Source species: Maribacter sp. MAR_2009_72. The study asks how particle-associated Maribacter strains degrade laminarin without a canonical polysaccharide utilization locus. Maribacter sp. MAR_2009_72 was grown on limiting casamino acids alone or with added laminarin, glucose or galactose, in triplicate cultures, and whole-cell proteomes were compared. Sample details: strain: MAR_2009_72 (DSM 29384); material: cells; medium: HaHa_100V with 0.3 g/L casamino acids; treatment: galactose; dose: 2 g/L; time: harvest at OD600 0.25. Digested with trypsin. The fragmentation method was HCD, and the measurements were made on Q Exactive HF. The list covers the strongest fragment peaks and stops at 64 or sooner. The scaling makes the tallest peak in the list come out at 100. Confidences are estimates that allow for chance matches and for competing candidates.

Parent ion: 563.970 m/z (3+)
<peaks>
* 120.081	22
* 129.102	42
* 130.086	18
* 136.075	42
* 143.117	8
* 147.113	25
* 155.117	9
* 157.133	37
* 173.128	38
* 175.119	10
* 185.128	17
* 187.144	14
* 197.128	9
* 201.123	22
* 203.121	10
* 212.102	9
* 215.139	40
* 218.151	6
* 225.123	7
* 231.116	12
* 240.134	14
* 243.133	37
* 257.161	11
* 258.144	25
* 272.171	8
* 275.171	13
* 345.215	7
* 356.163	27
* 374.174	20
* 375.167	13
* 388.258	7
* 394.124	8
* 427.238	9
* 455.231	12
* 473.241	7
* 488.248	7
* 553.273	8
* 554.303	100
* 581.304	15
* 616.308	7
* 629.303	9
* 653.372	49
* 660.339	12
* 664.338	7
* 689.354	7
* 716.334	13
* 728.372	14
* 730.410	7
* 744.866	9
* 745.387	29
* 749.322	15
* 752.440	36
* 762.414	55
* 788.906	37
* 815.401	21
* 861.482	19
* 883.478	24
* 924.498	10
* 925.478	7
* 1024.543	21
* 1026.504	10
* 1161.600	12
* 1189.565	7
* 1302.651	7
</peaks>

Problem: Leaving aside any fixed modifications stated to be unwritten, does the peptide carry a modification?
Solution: None to report.

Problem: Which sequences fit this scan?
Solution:
1. LSGISAHYVPNYLQK - 0.99

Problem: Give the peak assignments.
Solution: {"y1": 147.113, "y2": 275.171, "y3": 388.258, "y6": 762.414, "y7": 861.482, "y8": 1024.543, "y9": 1161.600, "y9^2": 581.304, "y11^2": 660.339, "y13^2": 745.387, "y14^2": 788.906, "b2": 201.123, "b3": 258.144, "b12": 1302.651, "y1-18": 129.102, "y1-17": 130.086, "y2-18": 257.161, "b3-18": 240.134, "a2": 173.128, "internal PNY": 375.167, "internal PNYL": 488.248, "internal PNYLQ": 616.308, "immonium Y": 136.075}
Likely co-fragmented peptide: ELMVVPNAPR (2+), giving y1 175.119, b2 243.133, y2 272.171, b3 374.174, b4 473.241, y5 554.303, y6 653.372, y7 752.440, y8 883.478